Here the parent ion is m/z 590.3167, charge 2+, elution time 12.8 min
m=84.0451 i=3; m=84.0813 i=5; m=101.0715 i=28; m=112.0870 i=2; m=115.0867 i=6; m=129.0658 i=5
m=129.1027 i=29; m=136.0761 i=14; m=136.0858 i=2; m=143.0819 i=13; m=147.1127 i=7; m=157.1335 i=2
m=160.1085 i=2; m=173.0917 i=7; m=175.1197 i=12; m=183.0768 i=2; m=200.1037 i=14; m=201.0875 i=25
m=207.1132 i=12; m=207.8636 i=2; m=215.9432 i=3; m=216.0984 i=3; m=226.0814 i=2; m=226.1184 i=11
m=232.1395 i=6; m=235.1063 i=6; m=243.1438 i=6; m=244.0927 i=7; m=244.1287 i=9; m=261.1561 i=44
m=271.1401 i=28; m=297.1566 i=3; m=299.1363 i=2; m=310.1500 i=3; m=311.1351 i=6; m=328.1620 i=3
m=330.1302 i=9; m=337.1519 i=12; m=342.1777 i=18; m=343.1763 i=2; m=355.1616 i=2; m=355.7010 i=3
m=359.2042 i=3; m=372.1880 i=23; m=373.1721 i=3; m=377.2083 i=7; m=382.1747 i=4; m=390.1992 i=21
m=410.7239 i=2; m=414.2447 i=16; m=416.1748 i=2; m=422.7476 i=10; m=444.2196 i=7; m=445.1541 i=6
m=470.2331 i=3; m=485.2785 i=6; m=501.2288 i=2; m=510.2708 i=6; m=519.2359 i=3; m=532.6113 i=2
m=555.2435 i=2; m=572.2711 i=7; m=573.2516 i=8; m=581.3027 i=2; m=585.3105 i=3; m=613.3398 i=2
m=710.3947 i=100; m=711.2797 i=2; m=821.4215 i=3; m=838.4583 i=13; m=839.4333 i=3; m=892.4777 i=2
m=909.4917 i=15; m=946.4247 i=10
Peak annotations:
- y1, 175.1197
- y4, 414.2447
- y5, 485.2785
- y6, 613.3398
- y7, 710.3947
- y7++, 355.7010
- y8, 838.4583
- y9, 909.4917
- b2, 143.0819
- b3, 271.1401
- b4, 342.1777
- b5, 470.2331
- y8-NH3, 821.4215
- y9-NH3, 892.4777
- a2, 115.0867
- a3, 243.1438
- p-H2O++, 581.3027
- internal AQP, 297.1566
- internal QAQ, 328.1620
- imm(Q-NH3), 84.0451
- imm(Q), 101.0715
- imm(R-NH3), 112.0870
Rank 1: AAQAQPQAPAAR
Confidence in the match: 0.99
Modifications: none
Bonds covered: 8 of 11
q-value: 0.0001
From protein: Uncharacterized protein (FRAAL0890, Q0RSA8)
Location: 1179-1190
Taxon: Frankia alni
Observed mass: 1178.619 Da

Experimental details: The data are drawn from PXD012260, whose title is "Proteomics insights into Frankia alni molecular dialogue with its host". In terms of species, the sample is from Frankia alni ACN14a. Conditions of this sample: strain: ACN14a. Proteolytic enzyme: trypsin. The instrument in this experiment was Q Exactive.